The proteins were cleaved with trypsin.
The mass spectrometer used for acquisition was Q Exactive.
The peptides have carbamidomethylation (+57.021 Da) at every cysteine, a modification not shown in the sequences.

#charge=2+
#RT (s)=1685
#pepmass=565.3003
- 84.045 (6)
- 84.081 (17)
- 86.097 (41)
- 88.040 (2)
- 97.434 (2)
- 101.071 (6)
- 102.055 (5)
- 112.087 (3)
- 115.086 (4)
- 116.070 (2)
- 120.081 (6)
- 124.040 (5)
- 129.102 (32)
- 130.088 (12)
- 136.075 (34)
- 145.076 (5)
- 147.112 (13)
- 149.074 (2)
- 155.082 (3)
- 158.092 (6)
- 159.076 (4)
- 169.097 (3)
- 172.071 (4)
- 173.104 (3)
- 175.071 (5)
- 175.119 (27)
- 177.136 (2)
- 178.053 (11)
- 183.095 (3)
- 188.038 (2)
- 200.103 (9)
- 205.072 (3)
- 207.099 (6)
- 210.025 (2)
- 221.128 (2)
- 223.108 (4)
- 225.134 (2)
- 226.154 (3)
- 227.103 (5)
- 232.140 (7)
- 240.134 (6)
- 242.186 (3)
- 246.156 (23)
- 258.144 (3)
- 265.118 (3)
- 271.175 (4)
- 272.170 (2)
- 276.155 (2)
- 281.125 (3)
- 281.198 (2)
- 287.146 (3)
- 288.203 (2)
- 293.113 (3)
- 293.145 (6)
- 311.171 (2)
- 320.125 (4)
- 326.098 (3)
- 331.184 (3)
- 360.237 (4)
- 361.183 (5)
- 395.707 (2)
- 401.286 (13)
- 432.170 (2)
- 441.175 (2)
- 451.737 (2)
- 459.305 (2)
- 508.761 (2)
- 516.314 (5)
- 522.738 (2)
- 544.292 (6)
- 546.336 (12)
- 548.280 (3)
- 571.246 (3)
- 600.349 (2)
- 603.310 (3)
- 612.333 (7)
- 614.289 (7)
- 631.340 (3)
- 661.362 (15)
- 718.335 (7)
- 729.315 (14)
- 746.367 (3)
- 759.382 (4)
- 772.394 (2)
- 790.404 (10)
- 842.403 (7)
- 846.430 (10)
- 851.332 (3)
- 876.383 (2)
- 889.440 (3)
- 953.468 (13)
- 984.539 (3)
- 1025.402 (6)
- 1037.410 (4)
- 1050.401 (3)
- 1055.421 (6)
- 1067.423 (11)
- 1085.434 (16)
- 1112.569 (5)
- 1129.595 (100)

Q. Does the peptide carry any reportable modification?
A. None.

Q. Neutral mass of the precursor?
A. 1128.586 Da = 2 × (m/z − 1.00728).

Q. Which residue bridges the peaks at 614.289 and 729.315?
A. The gap is 115.026, which matches aspartate (D), residue mass 115.027.

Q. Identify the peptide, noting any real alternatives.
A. LNRDDDIIR
Est. probability: 0.99

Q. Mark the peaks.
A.
imm. L/I 86.10
imm. D 88.04
imm. R-NH3 112.09
y_1-NH3 158.09
y_1 175.12
y_2-NH3 271.18
y_2 288.20
y_3 401.29
y_7(2+) 451.74
y_8(2+) 508.76
y_4 516.31
b_5 614.29
y_5 631.34
b_6 729.32
y_6 746.37
b_7 842.40
precursor 1129.60